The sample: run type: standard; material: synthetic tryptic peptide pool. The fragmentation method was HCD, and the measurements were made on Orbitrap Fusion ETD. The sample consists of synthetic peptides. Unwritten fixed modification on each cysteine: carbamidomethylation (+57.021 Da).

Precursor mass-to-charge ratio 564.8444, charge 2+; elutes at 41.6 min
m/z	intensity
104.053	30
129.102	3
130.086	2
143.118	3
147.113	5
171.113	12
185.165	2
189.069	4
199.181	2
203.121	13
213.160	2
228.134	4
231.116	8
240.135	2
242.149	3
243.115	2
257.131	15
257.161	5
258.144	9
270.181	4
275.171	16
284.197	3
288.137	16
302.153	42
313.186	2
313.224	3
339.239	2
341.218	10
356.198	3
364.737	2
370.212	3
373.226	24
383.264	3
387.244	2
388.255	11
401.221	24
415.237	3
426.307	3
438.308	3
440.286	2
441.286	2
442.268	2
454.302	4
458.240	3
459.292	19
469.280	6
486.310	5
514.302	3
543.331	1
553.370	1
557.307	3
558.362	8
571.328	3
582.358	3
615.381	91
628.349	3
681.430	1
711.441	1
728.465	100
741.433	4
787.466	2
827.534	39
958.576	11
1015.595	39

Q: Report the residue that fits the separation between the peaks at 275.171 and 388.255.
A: Gap: 113.084 | Match: leucine or isoleucine (L/I) | Residue mass: 113.084

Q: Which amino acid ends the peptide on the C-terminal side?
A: That is lysine (K).

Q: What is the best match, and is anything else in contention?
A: IGMVLGVAIQK - very high, 99%

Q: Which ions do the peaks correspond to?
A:
728.47 y_7
615.38 y_6
302.15 b_3
827.53 y_8
1015.60 y_10
104.05 immonium M
401.22 b_4
373.23 a_4
459.29 y_4
275.17 y_2
288.14 GMV internal
203.12 MV-CO internal
171.11 b_2
958.58 y_9
388.26 y_3
341.22 LGVA internal
258.14 y_2-NH3
558.36 y_5
231.12 MV internal
257.16 y_2-H2O
147.11 y_1
486.31 a_5
741.43 b_8
228.13 GVA internal
270.18 VLG internal
189.07 GM internal
242.15 IQ internal
514.30 b_5
284.20 VAI internal
571.33 b_6
143.12 a_2
129.10 y_1-H2O
441.29 y_4-H2O
185.17 VL-CO internal
442.27 y_4-NH3
213.16 VL internal
130.09 y_1-NH3
313.19 AIQ internal
364.74 y_7 2+
543.33 a_6
711.44 y_7-NH3

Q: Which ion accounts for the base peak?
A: The signal at m/z 728.465 is annotated y_7: the last 7 residues (LGVAIQK), charge 1+.